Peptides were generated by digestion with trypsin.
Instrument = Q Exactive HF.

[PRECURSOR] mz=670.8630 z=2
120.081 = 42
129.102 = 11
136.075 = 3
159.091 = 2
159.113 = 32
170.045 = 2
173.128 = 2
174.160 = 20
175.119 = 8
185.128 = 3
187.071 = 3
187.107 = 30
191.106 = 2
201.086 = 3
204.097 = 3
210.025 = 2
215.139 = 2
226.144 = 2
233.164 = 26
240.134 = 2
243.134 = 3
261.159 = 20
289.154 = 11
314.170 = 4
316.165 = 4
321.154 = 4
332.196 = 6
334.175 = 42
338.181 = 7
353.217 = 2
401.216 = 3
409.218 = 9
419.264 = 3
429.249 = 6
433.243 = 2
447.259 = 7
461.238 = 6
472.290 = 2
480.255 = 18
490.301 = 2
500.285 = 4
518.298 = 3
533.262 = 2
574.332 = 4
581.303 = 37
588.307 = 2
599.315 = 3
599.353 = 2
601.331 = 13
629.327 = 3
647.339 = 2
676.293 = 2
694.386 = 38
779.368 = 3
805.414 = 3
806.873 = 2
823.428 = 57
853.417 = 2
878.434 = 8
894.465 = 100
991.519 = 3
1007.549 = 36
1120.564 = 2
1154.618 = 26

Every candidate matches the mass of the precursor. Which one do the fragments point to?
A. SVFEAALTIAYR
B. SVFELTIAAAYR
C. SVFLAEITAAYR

The answer is C.

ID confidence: secure
Marked peaks: 175.119 -> y1, 338.181 -> y2, 409.218 -> y3, 480.255 -> y4, 581.303 -> y5, 694.386 -> y6, 823.428 -> y7, 894.465 -> y8, 1007.549 -> y9, 1154.618 -> y10, 187.107 -> b2, 334.175 -> b3, 447.259 -> b4, 518.298 -> b5, 647.339 -> b6, 321.154 -> y2-NH3, 805.414 -> y7-H2O, 316.165 -> b3-H2O, 429.249 -> b4-H2O, 500.285 -> b5-H2O, 629.327 -> b6-H2O, 159.113 -> a2, 419.264 -> a4, 490.301 -> a5, 185.128 -> internal-LA, 201.086 -> internal-AE, 215.139 -> internal-IT, 233.164 -> internal-FL-CO, 243.134 -> internal-EI, 261.159 -> internal-FL, 314.170 -> internal-LAE, 332.196 -> internal-FLA, 461.238 -> internal-FLAE, 120.081 -> immonium F, 136.075 -> immonium Y